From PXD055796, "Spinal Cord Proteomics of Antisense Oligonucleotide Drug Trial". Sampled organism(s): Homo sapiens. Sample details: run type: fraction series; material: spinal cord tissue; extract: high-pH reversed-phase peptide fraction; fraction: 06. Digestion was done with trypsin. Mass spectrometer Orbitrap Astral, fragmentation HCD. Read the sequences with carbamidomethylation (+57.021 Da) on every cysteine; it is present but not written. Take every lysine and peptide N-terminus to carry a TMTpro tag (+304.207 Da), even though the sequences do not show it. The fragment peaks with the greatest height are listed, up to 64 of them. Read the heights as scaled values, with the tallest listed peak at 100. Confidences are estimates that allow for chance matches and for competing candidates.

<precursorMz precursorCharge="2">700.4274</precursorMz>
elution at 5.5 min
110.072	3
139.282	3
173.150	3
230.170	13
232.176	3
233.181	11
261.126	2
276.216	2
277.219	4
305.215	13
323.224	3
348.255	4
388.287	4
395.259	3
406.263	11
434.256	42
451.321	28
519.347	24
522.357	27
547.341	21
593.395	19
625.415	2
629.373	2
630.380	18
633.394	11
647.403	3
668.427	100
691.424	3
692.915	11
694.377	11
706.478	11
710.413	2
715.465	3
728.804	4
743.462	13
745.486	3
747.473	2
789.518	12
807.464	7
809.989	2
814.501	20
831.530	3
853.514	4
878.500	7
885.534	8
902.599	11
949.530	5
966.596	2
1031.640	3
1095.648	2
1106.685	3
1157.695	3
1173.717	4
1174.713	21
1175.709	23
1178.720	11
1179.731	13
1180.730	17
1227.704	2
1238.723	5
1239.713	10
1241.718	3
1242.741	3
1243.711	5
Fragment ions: 451.321 -> y1 +K | 522.357 -> y2 +A | 593.395 -> y3 +A | 706.478 -> y4 +L | 853.514 -> y5 +M(ox) | 966.596 -> y6 +I | 434.256 -> b1 +E | 547.341 -> b2 +I | 694.377 -> b3 +M(ox) | 807.464 -> b4 +L | 878.500 -> b5 +A | 949.530 -> b6 +A | 789.518 -> y5-CH4SO | 902.599 -> y6-CH4SO | 630.380 -> b3-CH4SO | 743.462 -> b4-CH4SO | 814.501 -> b5-CH4SO | 885.534 -> b6-CH4SO | 406.263 -> a1 | 519.347 -> a2 | 668.427 -> prec-CH4SO++ | 691.424 -> prec-H2O++ | 305.215 -> cleaved tag
Top candidate: EIM(ox)LAAK
Posterior probability: 0.99
Competing matches: n/a
PTMs: oxidation on M3
Calculated monoisotopic mass: 1398.8402 Da
Mass error: +0.1 ppm
Explained intensity: 64%
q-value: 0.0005
Source protein: Cytochrome c oxidase subunit 5B, mitochondrial (COX5B, P10606)
Observed mass: 1398.840 Da